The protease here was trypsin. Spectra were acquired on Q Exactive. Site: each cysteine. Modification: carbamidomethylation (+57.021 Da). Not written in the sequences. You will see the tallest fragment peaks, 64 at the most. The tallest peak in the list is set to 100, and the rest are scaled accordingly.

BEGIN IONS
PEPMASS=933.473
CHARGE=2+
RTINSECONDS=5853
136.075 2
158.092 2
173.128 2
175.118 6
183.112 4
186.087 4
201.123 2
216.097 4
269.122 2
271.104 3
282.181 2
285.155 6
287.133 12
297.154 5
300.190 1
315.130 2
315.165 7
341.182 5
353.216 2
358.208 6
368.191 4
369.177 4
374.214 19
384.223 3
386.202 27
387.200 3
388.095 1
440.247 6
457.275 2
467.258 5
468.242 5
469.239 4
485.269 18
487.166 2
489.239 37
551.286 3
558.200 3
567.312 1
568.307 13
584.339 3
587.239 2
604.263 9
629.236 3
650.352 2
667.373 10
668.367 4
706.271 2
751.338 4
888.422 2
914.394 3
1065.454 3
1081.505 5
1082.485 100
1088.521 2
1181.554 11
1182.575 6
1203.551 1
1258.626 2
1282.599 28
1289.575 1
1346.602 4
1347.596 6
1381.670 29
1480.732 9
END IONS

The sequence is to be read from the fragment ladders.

The precursor appears at m/z 933.473 with charge 2+; its neutral mass is 1864.931 Da.

Take water plus a proton (19.018) as the start and read the y series from the C-terminus:
y1 175.118: +156.100 = R
y3 374.214: +199.096 = maybe A + Q; order not shown
y4 489.239: +115.025 = D
y5 604.263: +115.024 = a mass that would fit D
y6 751.338: +147.075 = F
y7 914.394: +163.056 = Y
y9 1082.485: +168.091 = maybe A + P; order not shown
y10 1181.554: +99.069 = V
y11 1282.599: +101.045 = T
y12 1381.670: +99.071 = V
y13 1480.732: +99.062 = V
From the last y ion up to MH+: 385.21 = an open gap

For the b series, read from the N-terminus and start from a proton (1.007):
b2 201.123: +200.116 = maybe L/I + S, or T + V; order not shown
b3 315.165: +114.042 = N
b4 386.202: +71.037 = A
b5 485.269: +99.067 = V
b6 584.339: +99.070 = V

Result: [200.116 Da]NAVVTV[168.091 Da]YF[115.024 Da]D[199.096 Da]R, incomplete where a mass is shown.

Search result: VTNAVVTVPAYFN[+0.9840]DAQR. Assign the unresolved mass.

200.116 = VT (calculated 200.116)
168.091 = PA (calculated 168.090)
115.024 = N[+0.9840] (calculated 115.027)
199.096 = AQ (calculated 199.096)
Total: 1864.932 Da calculated, 1864.931 Da from the precursor.

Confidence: near certain
Marked peaks: 175.118: y1; 374.214: y3; 489.239: y4; 604.263: y5; 751.338: y6; 914.394: y7; 1082.485: y9; 1181.554: y10; 1282.599: y11; 1381.670: y12; 1480.732: y13; 201.123: b2; 315.165: b3; 386.202: b4; 485.269: b5; 584.339: b6; 158.092: y1-NH3; 587.239: y5-NH3; 1065.454: y9-NH3; 183.112: b2-H2O; 297.154: b3-H2O; 368.191: b4-H2O; 369.177: b4-NH3; 467.258: b5-H2O; 468.242: b5-NH3; 567.312: b6-NH3; 667.373: b7-H2O; 173.128: a2; 358.208: a4; 457.275: a5; 186.087: internal NA; 216.097: internal TN; 269.122: internal TNA-H2O; 282.181: internal VVT-H2O; 285.155: internal NAV; 287.133: internal TNA; 300.190: internal VVT; 315.130: internal DAQ; 384.223: internal NAVV; 136.075: Y immonium